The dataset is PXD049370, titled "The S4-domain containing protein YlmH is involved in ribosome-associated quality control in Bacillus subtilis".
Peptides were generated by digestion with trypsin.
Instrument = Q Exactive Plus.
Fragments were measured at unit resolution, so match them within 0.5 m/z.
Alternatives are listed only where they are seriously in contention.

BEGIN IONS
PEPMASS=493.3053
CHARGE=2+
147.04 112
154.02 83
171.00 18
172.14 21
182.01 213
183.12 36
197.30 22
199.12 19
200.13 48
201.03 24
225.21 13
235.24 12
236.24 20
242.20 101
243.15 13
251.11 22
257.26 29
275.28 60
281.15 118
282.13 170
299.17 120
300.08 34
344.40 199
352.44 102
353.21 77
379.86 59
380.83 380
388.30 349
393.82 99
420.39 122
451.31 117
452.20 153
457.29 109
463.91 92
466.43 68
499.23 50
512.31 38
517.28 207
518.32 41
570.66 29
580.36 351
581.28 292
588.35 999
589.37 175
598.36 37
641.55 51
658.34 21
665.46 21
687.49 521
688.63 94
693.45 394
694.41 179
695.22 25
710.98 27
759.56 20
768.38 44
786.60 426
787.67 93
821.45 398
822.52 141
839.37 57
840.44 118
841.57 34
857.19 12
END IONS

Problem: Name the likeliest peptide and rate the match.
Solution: QAVVAELKK
Assignment confidence: 0.99

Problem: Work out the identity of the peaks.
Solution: 147.04 (y1); 275.28 (y2); 388.30 (y3); 517.28 (y4); 588.35 (y5); 687.49 (y6); 344.40 (y6^2); 786.60 (y7); 393.82 (y7^2); 200.13 (b2); 299.17 (b3); 598.36 (b6); 257.26 (y2-H2O); 499.23 (y4-H2O); 840.44 (y8-NH3); 182.01 (b2-H2O); 281.15 (b3-H2O); 282.13 (b3-NH3); 451.31 (b5-H2O); 452.20 (b5-NH3); 580.36 (b6-H2O); 693.45 (b7-H2O); 821.45 (b8-H2O); 172.14 (a2); 420.39 (b8^2 or y8-H2O^2); 518.32 (y4 iso1); 589.37 (y5 iso1); 688.63 (y6 iso1); 787.67 (y7 iso1); 822.52 (b8-H2O iso1); 841.57 (y8-NH3 iso1)